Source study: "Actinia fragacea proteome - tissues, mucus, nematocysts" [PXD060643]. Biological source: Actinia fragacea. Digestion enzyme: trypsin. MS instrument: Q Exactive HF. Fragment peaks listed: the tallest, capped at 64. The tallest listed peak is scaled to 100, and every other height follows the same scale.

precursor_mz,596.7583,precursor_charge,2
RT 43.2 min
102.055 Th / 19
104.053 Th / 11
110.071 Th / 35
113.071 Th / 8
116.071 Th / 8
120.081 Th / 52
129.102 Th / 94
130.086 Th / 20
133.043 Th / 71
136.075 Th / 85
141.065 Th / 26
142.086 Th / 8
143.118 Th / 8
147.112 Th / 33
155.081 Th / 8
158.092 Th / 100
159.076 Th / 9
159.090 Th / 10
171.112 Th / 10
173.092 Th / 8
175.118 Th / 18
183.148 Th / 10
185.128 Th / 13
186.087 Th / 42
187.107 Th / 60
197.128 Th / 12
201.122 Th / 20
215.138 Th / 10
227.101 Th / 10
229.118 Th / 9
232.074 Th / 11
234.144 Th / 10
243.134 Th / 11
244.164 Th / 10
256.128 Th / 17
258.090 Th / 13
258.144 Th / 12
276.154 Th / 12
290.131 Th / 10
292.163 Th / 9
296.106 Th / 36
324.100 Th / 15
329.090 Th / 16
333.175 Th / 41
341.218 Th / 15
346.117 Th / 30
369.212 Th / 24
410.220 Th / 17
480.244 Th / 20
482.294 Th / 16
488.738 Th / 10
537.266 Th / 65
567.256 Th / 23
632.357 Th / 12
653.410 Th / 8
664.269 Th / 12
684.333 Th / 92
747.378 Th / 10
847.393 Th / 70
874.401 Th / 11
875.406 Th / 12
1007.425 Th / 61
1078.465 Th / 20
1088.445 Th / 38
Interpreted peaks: 147.112 y1 +K, 276.154 y2 +E, 333.175 y3 +G, 480.244 y4 +F, 537.266 y5 +G, 684.333 y6 +F, 847.393 y7 +Y, 1007.425 y8 +C[Carbamidomethyl], 1078.465 y9 +A, 186.087 b2 +NA, 346.117 b3 +C[Carbamidomethyl], 129.102 y1-H2O, 130.086 y1-NH3, 258.144 y2-H2O, 329.090 b3-NH3, 158.092 a2, 232.074 internal AC[Carbamidomethyl], 296.106 internal C[Carbamidomethyl]Y-CO, 324.100 internal C[Carbamidomethyl]Y, 102.055 E immonium, 120.081 F immonium, 133.043 C(cam) immonium, 136.075 Y immonium
Peptide candidates:
#1 NAC[Carbamidomethyl]YFGFGEK: 0.99
Mods: carbamidomethylation on C3
Formula: C54H73N13O16S
Monoisotopic mass: 1191.5019 Da
Explained intensity: 63%
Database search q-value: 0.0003
Measured neutral mass: 1191.502 Da
Order not shown by the fragments: none